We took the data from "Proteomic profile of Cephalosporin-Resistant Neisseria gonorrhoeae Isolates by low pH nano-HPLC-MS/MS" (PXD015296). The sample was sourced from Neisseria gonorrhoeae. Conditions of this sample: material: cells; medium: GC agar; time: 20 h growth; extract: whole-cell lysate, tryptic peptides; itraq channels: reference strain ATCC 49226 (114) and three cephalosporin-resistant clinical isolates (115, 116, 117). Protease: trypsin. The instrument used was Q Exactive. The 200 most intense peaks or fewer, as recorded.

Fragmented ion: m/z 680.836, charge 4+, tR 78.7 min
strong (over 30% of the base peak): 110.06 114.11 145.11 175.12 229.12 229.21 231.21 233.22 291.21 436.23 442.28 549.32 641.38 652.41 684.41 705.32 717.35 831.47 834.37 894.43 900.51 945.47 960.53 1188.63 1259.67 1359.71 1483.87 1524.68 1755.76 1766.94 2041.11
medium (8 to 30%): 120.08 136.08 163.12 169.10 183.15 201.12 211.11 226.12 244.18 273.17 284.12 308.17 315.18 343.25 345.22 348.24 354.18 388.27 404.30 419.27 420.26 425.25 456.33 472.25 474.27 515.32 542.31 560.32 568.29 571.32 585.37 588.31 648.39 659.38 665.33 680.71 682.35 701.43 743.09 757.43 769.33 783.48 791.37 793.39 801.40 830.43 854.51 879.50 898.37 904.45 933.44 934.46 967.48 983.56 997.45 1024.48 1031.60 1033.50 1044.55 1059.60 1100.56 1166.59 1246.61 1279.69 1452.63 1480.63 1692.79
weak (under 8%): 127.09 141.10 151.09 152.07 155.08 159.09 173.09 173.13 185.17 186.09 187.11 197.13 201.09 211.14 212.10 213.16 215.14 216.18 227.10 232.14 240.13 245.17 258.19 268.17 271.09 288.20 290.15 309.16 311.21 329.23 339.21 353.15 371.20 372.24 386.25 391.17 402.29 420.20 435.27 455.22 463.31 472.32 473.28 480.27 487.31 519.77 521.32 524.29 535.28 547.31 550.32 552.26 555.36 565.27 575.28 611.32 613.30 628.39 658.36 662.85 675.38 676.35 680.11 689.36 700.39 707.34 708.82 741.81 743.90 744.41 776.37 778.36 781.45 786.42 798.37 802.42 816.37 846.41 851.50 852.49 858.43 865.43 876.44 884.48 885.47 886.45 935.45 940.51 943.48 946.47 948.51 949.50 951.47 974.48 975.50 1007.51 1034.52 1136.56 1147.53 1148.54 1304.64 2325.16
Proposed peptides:
1. (+144.10)-YQIVGC(+57.02)TM(+15.99)DDHFQIAEPIPGIR [fairly high]
Chemical formula: C117[13C]3H186N31[15N]O36S2
Residues whose order the peaks leave open: G5-C6, T7-H11, F12-Q13
Annotated peaks:
y(6) 652.41
y(4) 442.28
b(13) 1755.76
cleaved tag 145.11
b(3) 549.32
reporter 114.11
y(1) 175.12
b(2) 436.23
F immonium 120.08
y(4)-NH3 425.25
b(4) 648.39
Y immonium 136.08
b(11) 1480.63
y(3) 345.22
a(11) 1452.63
b(1) 308.17
y(7) 781.45
b(6) 865.43
y(2) 288.20
y(8) 852.49
a(3) 521.32
b(3) M+1 550.32
y(5) 555.36
Probably mixed in: (+144.10)-SLENELDVVEGM(+15.99)QFDR/3 at m/z 680.99, with y(2) 290.15, b(3) 474.27, y(4) 565.27, b(4) 588.31, b(5) 717.35, y(6) 769.33, b(6) 830.43, y(7) 898.37, b(7) 945.47